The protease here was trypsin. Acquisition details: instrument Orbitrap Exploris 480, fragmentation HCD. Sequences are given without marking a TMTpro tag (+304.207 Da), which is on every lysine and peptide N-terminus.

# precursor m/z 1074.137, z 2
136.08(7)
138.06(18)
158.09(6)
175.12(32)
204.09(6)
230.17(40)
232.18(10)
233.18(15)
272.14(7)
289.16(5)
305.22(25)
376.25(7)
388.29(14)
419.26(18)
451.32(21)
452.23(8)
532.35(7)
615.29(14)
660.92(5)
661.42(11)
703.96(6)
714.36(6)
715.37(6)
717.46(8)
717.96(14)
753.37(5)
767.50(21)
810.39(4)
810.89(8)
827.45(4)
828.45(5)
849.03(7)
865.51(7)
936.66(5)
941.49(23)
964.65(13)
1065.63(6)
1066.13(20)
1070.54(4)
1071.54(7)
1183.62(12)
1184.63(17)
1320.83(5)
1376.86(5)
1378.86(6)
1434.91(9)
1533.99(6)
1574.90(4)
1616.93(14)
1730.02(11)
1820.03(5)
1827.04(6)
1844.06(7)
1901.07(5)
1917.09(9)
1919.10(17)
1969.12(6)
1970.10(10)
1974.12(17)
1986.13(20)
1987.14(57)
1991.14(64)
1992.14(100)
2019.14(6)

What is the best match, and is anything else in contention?
NLKLENLVYYNR
Conf.: 99%

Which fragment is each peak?
immonium Y (136.08), y1-NH3+ (158.09), y1+ (175.12), y2-NH3+ (272.14), y2+ (289.16), tag ion (305.22), b1+ (419.26), y3+ (452.23), b2+ (532.35), y4+ (615.29), b6++ (660.92), y5+ (714.36), b7++ (717.46), b7++ 13C (717.96), y6+ (827.45), a3+ (936.66), y7+ (941.49), b3+ (964.65), parent-NH3++ (1065.63), y8+ (1070.54), y9+ (1183.62), b6+ (1320.83)

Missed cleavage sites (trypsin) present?
The number of missed sites is 1: after K3.

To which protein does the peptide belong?
CaM kinase-like vesicle-associated protein (Camkv, Q3UHL1), residues 145 to 156.

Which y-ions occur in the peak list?
y1, y2, y3, y4, y5, y6, y7, y8 and y9.